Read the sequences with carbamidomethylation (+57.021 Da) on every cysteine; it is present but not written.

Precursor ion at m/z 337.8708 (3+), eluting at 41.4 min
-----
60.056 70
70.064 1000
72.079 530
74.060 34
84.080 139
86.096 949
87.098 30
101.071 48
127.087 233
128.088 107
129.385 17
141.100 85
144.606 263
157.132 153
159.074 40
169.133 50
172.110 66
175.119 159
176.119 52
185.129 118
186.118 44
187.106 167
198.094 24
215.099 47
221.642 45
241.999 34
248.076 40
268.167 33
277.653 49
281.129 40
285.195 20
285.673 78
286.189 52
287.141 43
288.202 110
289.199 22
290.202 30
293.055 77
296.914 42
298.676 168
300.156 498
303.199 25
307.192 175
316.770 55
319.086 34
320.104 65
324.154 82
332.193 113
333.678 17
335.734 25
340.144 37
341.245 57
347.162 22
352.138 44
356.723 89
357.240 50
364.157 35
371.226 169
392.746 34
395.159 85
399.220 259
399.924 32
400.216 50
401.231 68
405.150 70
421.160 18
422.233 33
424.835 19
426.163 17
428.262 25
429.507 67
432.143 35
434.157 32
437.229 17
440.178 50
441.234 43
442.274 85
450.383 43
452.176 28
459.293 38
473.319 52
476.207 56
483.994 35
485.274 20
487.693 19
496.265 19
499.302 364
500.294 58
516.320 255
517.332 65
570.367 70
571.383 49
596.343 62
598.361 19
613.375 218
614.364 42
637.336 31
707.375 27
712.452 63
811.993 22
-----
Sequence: LADVPGK[Carbamyl]IR (confidence 0.90)
PTMs: carbamylation on K7; Chemical formula: C44H78N14O13; Calculated mass: 1010.5873 Da; Precursor error: +3.2 ppm; Matched intensity: 62%; Backbone bonds with an ion: 6 of 8; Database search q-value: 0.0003; Protein: proline dehydrogenase (yusM, I3R1E5); Position in protein: 150-158; Species: Haloferax mediterranei; Precursor neutral mass: 1010.591 Da
Peak identities: 70.064 [immonium P], 72.079 [immonium V], 86.096 [immonium L/I], 87.098 [immonium L/I isotope], 144.606 [y2²⁺], 157.132 [a2], 175.119 [y1], 185.129 [b2], 221.642 [y3-NH3²⁺], 288.202 [y2], 298.676 [y5-NH3²⁺], 300.156 [b3], 307.192 [y5²⁺], 332.193 [prec-NH3³⁺], 356.723 [y6²⁺], 371.226 [a4], 399.220 [b4], 442.274 [y3-NH3], 499.302 [y4-NH3], 516.320 [y4], 596.343 [y5-NH3], 613.375 [y5], 707.375 [b7-NH3], 712.452 [y6]

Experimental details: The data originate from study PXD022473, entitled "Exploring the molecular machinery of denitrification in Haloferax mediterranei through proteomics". The sample originates from Haloferax mediterranei ATCC 33500. The protein sample was treated with trypsin for digestion. Note that fragmentation was by CID.